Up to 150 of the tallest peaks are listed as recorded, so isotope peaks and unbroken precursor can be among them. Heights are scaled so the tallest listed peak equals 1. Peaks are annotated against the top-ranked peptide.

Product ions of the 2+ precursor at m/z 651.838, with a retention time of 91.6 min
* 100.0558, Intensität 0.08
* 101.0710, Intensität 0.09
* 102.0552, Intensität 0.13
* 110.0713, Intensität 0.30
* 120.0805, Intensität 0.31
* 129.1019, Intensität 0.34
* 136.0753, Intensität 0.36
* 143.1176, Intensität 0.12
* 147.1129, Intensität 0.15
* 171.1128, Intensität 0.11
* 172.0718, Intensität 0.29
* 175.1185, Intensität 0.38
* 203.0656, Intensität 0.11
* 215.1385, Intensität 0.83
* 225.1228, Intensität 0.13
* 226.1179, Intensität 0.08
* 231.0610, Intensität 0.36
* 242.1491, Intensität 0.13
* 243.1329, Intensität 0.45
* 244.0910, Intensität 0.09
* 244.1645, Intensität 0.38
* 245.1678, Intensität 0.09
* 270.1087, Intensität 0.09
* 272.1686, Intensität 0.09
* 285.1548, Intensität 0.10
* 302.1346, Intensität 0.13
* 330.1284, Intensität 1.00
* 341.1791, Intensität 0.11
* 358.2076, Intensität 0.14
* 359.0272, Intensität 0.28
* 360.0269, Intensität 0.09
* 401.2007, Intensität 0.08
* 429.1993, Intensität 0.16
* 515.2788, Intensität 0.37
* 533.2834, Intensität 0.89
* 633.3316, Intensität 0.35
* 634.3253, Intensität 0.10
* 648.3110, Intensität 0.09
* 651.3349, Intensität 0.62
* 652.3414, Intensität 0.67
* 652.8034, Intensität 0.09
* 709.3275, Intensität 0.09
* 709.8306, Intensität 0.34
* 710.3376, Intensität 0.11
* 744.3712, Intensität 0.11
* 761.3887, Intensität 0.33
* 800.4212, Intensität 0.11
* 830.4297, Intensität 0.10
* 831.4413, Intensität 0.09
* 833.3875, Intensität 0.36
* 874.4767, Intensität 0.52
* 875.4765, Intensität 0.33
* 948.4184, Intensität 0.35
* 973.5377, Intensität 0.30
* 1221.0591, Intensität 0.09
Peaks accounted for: 147.1129 [y1]; 244.1645 [y2]; 358.2076 [y3]; 633.3316 [y5]; 761.3887 [y6]; 874.4767 [y7]; 973.5377 [y8]; 231.0610 [b2]; 330.1284 [b3]; 429.1993 [b4]; 129.1019 [y1-18]; 341.1791 [y3-17]; 744.3712 [y6-17]; 203.0656 [a2]; 302.1346 [a3]; 401.2007 [a4]; 101.0710 [Q immonium]; 120.0805 [F immonium]; 245.1678 [y2 iso1]; 875.4765 [y7 iso1]
Proposed sequence: DDVVIQFQNPK (confidence 99%)
Modifications: none
Elemental formula: C58H91N15O19
Theoretical neutral mass: 1301.6616 Da
Explained intensity: 39%
Backbone bonds with an ion: 8 of 10
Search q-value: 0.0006
Order not fixed by the main ion series: F7-Q8

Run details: Protease used: trypsin. Run on Q Exactive.